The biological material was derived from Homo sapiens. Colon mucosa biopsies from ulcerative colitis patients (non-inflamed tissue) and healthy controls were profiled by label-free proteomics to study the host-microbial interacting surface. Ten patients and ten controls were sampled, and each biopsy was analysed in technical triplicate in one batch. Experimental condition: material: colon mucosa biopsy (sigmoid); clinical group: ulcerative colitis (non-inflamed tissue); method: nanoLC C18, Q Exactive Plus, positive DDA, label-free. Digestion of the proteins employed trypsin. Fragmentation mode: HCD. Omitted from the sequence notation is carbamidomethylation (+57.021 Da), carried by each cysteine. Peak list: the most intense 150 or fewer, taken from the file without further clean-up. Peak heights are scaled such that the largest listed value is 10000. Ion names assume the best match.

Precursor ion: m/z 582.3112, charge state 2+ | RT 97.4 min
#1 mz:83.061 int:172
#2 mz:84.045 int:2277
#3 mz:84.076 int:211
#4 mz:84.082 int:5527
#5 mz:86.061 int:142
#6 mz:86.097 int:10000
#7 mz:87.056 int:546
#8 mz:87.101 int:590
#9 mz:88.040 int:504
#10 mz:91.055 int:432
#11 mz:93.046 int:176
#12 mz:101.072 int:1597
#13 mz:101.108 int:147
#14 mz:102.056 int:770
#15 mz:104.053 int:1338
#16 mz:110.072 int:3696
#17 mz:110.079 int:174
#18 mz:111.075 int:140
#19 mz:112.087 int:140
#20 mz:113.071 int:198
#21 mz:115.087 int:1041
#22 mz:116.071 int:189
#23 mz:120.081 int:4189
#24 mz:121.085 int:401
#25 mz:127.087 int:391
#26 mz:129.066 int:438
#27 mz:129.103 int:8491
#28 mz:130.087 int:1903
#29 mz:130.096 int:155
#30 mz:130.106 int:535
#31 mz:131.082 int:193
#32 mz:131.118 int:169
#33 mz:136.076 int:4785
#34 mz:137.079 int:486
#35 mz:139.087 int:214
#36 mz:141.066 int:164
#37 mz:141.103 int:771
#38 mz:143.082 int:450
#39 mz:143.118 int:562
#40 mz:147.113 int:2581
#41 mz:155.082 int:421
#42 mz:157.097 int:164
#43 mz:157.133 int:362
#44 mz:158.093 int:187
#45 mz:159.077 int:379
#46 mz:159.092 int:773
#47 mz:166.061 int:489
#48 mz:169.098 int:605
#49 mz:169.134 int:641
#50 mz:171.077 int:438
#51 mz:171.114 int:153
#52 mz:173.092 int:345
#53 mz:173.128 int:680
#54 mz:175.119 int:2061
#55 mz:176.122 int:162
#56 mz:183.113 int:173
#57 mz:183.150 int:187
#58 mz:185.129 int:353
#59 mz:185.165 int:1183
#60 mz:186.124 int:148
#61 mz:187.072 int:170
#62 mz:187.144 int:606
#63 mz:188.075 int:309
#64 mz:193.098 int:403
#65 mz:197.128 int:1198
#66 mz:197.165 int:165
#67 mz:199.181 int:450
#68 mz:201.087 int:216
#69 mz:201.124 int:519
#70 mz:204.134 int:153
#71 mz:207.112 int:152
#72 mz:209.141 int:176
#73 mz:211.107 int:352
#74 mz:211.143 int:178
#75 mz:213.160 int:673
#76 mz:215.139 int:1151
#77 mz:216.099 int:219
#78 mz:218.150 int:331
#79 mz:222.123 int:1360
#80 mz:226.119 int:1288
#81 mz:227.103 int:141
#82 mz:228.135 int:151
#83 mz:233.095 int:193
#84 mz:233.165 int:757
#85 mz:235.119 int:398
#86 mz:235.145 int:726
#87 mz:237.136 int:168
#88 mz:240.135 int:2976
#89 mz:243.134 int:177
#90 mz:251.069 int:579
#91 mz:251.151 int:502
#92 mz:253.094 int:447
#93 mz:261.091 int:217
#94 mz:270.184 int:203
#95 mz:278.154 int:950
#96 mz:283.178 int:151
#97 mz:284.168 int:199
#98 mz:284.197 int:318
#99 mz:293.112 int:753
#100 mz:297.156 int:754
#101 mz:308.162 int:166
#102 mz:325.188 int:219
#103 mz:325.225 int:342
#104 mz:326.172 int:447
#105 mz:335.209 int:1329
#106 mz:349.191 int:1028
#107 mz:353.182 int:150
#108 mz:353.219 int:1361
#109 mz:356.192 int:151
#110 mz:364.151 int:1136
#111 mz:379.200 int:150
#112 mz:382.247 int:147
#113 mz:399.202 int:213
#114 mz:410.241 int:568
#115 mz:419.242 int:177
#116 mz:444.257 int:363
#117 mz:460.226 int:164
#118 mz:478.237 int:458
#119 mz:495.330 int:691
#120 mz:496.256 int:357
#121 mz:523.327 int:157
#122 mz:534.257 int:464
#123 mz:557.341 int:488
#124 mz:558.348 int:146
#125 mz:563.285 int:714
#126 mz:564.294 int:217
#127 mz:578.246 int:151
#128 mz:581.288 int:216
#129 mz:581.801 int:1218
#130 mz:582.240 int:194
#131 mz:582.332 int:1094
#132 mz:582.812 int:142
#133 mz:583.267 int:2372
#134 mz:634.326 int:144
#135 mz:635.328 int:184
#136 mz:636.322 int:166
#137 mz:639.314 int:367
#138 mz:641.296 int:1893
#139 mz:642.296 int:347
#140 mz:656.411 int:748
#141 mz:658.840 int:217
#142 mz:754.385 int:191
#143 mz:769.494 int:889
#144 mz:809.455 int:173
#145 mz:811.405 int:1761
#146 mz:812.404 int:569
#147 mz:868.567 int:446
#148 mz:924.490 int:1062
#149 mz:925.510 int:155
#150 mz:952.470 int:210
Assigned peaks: [(86.10, "imm L/I"), (129.10, "y1-H2O"), (84.08, "imm K-NH3"), (136.08, "imm Y"), (240.14, "b2"), (147.11, "y1"), (84.05, "a1"), (130.09, "y1-NH3"), (641.30, "y5"), (811.41, "y7"), (101.07, "imm Q"), (353.22, "b3"), (222.12, "b2-H2O"), (104.05, "imm M"), (335.21, "b3-H2O"), (364.15, "YEA internal"), (924.49, "y8"), (349.19, "y3"), (278.15, "y2"), (102.06, "imm E"), (495.33, "a5"), (87.10, "imm L/I M+1"), (812.40, "y7 M+1"), (410.24, "b4"), (130.11, "y1-H2O M+1"), (137.08, "imm Y M+1"), (478.24, "y4"), (642.30, "y5 M+1"), (325.23, "a3"), (284.20, "LGI internal"), (754.39, "y6"), (460.23, "y4-H2O"), (523.33, "b5"), (101.11, "imm K"), (382.25, "a4")]
Interpretation: (pyro)-QKLGIYEAMK, probability 99%
Mods: cyclisation to pyroglutamate on the N-terminus
Elemental formula: C53H86N12O15S
Mass error: +1.9 ppm
Precursor neutral mass: 1162.608 Da
Stretches of unproven order: Q1-K2